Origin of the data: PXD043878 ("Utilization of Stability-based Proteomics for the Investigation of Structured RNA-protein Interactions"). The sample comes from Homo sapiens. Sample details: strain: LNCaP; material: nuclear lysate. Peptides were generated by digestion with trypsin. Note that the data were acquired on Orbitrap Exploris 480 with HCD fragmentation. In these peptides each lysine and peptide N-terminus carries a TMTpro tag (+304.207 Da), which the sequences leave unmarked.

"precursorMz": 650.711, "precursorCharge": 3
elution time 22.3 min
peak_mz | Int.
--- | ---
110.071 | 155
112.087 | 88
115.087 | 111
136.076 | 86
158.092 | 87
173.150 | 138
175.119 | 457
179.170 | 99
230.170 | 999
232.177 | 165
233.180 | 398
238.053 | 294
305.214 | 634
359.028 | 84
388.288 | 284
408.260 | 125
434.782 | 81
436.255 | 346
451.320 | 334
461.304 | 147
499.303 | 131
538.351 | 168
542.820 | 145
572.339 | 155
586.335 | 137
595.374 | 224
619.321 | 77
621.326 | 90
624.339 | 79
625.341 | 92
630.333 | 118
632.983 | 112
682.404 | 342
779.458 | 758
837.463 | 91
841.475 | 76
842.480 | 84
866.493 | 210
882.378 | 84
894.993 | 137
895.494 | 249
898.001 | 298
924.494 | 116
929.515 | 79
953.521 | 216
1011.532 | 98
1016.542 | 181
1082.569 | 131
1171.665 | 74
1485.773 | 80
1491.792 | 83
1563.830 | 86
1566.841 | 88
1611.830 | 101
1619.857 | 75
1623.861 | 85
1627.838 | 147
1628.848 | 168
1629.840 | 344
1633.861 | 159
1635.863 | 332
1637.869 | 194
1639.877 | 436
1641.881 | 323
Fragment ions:
451.320: y(1)
538.351: y(2)
595.374: y(3)
682.404: y(4)
779.458: y(5)
866.493: y(6)
953.521: y(7)
1082.569: y(8)
436.255: b(1)
434.782: b(2)++
499.303: b(3)++
542.820: b(4)++
1171.665: b(5)
586.335: b(5)++
408.260: a(1)
305.214: whole tag
Candidate: MKESSPSGSK 99%
Elemental formula: C65[13C]21H147N15[15N]6O26S | Bond coverage: 9 of 9 | Protein match: MICOS complex subunit MIC19 (CHCHD3, Q9NX63) | Protein positions: 36-45 | Residues whose order the peaks leave open: none